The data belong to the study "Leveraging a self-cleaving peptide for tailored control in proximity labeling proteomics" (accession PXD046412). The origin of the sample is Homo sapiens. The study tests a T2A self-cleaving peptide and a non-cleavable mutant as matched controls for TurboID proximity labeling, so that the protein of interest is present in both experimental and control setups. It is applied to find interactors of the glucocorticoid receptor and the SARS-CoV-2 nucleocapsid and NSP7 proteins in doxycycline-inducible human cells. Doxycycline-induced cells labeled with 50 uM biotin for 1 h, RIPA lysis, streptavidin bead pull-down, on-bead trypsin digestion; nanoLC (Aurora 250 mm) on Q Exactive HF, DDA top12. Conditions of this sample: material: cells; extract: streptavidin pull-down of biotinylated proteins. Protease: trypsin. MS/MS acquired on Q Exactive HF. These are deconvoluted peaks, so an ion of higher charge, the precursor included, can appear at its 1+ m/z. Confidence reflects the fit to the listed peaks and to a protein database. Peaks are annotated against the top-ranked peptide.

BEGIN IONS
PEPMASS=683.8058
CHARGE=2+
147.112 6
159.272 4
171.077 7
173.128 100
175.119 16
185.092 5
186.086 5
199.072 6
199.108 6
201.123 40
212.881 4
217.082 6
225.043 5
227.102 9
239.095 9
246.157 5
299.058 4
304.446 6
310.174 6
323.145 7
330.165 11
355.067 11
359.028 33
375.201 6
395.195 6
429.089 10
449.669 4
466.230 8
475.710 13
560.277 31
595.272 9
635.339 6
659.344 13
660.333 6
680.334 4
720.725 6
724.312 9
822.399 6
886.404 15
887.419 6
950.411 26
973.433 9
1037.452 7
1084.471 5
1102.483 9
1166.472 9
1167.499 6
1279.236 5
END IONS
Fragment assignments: {"147.11": "y1+ +K", "395.20": "y3+ +M(+15.99)T", "466.23": "y4+ +A", "595.27": "y5+ +E", "724.31": "y6+ +E", "950.41": "y8+ +PE", "475.71": "y8++", "1037.45": "y9+ +S", "1166.47": "y10+ +E", "201.12": "b2+ +TV", "330.17": "b3+ +E", "1102.48": "y10-CH4SO+", "173.13": "a2+", "185.09": "internal SP", "199.07": "internal ES-H2O", "199.11": "internal PE-CO", "217.08": "internal ES", "227.10": "internal PE"}
Call: TVESPEEEAM(+15.99)TK (prob. 99%)
Modified residues: oxidation on M10; Molecular formula: C55H91N13O25S; Calculated mass: 1365.5970 Da; Mass error: +0.1 ppm; Intensity explained: 52%; Bond coverage: 8 of 11; Protein match: Protein AHNAK2 (AHNAK2, Q8IVF2); Taxon: Homo sapiens; Measured neutral mass: 1365.597 Da; Specificity: one end was not made by the enzyme; Order not shown by the fragments: T1-V2, P5-E6, M10-T11